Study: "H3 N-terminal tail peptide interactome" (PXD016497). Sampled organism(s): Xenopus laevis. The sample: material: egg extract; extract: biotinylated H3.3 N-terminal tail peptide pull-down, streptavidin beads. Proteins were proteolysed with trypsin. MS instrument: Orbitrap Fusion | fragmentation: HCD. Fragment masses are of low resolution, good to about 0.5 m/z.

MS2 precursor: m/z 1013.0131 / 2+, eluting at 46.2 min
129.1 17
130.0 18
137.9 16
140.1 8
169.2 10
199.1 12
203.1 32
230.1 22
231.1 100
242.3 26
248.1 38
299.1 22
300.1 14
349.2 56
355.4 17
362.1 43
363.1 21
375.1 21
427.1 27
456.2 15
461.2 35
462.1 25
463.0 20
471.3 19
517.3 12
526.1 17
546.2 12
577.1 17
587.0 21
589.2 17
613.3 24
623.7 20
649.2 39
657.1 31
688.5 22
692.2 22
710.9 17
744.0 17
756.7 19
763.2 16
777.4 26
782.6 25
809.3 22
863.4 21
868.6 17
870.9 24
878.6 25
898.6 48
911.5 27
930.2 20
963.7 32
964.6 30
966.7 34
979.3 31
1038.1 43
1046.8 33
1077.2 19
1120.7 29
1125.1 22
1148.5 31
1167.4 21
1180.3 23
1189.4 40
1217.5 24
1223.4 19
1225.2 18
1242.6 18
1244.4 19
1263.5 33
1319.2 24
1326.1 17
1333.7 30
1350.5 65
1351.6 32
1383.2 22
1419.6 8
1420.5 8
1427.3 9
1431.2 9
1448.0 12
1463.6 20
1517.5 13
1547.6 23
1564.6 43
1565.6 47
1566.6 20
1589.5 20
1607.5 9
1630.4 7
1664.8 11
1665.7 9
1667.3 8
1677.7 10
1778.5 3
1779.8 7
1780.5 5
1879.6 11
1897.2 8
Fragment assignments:
- 129.1: y(1)-18
- 130.0: y(1)-17
- 203.1: a(2)
- 230.1: y(2)-18
- 231.1: b(2)
- 248.1: y(2)
- 349.2: y(3)
- 362.1: b(3)
- 461.2: b(4)
- 657.1: b(6)-18
- 692.2: y(6)
- 1148.5: y(10)
- 1263.5: y(11)
- 1333.7: b(12)
- 1350.5: y(12)
- 1351.6: y(12) iso1
- 1463.6: y(13)
- 1564.6: y(14)
- 1565.6: y(14) iso1
Best match: TEMVTISDATQRTEITTK
Reliability: 99%
PTMs: none | Molecular formula: C83H145N23O33S | Monoisotopic mass: 2024.0096 Da | Precursor mass error: +1.0 ppm | Bond coverage: 10 of 17 | Residues the ladder does not order: T1-E2, A9-R12, T13-I15, T17-K18